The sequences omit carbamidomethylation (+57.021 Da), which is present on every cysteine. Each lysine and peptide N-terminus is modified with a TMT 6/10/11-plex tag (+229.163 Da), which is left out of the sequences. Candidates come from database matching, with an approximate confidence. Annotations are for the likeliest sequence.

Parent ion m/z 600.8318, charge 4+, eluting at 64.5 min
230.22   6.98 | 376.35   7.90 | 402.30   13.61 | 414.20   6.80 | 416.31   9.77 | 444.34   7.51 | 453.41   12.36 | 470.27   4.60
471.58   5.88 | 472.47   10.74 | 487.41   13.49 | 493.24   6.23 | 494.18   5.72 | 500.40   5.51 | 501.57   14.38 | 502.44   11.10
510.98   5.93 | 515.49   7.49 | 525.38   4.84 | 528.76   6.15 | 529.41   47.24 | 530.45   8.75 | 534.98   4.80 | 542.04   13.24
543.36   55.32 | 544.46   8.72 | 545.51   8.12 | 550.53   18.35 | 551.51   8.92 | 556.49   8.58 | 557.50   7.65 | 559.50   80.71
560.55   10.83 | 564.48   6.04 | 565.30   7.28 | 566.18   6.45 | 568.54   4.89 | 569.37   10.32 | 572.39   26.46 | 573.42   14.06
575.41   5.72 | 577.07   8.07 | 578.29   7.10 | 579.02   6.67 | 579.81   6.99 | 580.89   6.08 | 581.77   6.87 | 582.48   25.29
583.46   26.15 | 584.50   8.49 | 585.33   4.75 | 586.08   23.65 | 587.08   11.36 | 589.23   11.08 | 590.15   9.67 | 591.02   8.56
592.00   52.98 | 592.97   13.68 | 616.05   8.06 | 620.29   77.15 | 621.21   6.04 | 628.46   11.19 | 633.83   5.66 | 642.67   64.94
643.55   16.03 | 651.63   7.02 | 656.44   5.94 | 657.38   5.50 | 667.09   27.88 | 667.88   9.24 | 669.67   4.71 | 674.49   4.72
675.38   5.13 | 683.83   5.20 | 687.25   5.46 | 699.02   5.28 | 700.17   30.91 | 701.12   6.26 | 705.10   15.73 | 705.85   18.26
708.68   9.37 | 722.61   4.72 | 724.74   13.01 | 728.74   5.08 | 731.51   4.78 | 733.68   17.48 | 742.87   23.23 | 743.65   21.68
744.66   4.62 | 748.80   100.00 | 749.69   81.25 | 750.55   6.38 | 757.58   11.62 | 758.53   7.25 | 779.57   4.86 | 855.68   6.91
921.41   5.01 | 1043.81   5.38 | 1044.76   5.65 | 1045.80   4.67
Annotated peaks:
402.30: y_3
414.20: b_2
543.36: b_3
544.46: b_3 isotope
550.53: y_7++ or b_8-H2O++
559.50: b_8++
586.08: y_8++
592.00: b_12+++
616.05: b_9++
620.29: y_14+++
628.46: y_5
642.67: y_9++
674.49: b_4
700.17: y_10++
708.68: b_11++
731.51: b_5
757.58: y_11++
Rank 1: AIEMGRDDLANKPENIR (99%)
Calculated mass: 2399.2997 Da | Mass error: -0.7 ppm | Matched intensity: 33% | From protein: Elongation factor Ts (tsf, Q31K58) | Organism: Synechococcus elongatus | Precursor neutral mass: 2399.298 Da | Residues whose order the peaks leave open: A1-I2, A10-N11, P13-E14, N15-R17

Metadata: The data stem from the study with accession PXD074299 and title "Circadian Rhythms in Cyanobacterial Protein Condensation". Source species: Synechococcus elongatus PCC 7942 = FACHB-805. Recorded for this sample: strain: PCC 7942; time: dawn; extract: soluble supernatant fraction. Protease used: trypsin. Precursors were fragmented using CID; instrument: Orbitrap Fusion Lumos. Expect fragment mass errors of up to 0.5 m/z.